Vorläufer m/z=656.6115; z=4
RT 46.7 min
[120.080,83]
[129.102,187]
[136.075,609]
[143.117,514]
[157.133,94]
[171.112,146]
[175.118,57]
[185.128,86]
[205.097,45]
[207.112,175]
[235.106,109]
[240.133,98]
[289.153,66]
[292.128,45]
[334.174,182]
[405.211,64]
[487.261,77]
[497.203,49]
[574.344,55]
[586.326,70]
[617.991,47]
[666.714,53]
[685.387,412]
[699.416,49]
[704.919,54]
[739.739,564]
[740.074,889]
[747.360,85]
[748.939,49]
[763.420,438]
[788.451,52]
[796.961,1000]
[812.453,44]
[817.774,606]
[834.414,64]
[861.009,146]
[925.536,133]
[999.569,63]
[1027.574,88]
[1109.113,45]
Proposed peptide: GIYAYGFEKPSAIQQRAIIPC[Carbamidomethyl]IK (0.30); alternatively GIYAYGFEKPSAIQQRAILPC[Carbamidomethyl]IK (0.30); alternatively something unlisted (0.40)
Neutral mass: 2622.417 Da
What each peak is (first sequence):
120.08 immonium F
129.10 y_1-H2O
136.08 immonium Y
143.12 a_2
171.11 b_2
292.13 internal AYG
334.17 b_3
405.21 b_4
497.20 internal YGFE

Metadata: Sample species: Homo sapiens. Enzymatic digestion was performed using trypsin. MS2 fragmentation method: HCD.